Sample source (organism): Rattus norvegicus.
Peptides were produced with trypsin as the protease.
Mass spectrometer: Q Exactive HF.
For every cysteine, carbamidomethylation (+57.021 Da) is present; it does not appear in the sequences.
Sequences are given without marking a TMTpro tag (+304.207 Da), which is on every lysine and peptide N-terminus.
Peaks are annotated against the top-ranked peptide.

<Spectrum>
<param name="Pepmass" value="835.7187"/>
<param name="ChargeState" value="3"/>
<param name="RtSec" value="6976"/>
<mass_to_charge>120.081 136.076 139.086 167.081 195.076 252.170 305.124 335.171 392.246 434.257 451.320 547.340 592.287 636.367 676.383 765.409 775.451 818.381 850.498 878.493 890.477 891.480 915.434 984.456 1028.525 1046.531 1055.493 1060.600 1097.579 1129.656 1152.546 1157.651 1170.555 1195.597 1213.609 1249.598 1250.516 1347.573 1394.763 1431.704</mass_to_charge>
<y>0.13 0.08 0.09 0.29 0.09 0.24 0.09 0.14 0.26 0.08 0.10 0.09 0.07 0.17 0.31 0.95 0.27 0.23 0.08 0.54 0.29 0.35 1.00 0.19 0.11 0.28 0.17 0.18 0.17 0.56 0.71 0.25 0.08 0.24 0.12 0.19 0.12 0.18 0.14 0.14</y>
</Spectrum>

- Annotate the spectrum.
  592.287 (y5), 818.381 (y7 +PE), 915.434 (y8 +P), 1250.516 (y11 +PAS(+79.97)), 1347.573 (y12 +P), 392.246 (b1 +S), 636.367 (b3 +PF), 765.409 (b4 +E), 878.493 (b5 +I), 984.456 (y9-H3PO4), 1055.493 (y10-H3PO4), 1152.546 (y11-H3PO4), 1249.598 (y12-H3PO4), 1060.600 (b7-H3PO4), 1157.651 (b8-H3PO4), 850.498 (a5), 120.081 (imm. F)

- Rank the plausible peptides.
  SPFEIIS(+79.97)PPAS(+79.97)PPEMTGQR
Probability: 99%
Could also be: none close

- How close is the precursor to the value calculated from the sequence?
  By calculation the m/z is 835.7201, which means an error of -1.7 ppm.